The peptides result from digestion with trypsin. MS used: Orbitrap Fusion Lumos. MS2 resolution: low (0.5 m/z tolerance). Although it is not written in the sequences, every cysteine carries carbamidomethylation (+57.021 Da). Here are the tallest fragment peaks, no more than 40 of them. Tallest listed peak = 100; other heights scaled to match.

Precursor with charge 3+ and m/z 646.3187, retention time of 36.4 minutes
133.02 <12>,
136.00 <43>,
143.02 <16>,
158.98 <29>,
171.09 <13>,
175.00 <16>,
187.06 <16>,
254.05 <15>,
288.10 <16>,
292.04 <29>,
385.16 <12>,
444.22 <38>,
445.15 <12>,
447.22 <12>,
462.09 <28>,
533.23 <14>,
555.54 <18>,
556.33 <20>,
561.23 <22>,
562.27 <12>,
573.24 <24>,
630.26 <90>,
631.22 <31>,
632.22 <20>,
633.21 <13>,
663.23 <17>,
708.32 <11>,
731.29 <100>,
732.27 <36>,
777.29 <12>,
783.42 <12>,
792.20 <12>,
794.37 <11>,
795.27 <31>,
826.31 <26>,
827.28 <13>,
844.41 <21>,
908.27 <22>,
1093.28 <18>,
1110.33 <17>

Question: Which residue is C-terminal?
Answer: Arginine, written R.

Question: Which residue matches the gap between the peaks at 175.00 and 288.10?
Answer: Gap of 113.10 observed, consistent with residue mass 113.08 for leucine or isoleucine (L/I).

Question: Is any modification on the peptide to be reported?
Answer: Modifications to report: none.

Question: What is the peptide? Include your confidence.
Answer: AVYQVACGDELTGEGVIR (0.99)

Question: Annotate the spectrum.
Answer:
136.00,Y immonium
143.02,a2
171.09,b2
175.00,y1
288.10,y2
444.22,y4
462.09,b4
533.23,a5
561.23,b5
573.24,y5
630.26,y6
631.22,y6 M+1
731.29,y7
732.27,y7 M+1
792.20,b7
826.31,y8-H2O
827.28,y8-H2O M+1
844.41,y8
1093.28,b10

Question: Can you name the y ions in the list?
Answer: y1, y2, y4, y5, y6, y7 and y8.

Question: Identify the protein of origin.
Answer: Cubilin (CUBN, O60494), residues 811 to 828.

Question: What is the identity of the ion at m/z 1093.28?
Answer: The m/z 1093.28 peak is b10, meaning the first 10 residues (AVYQVACGDE), charge 1+.

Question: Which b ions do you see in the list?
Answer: b2, b4, b5, b7 and b10.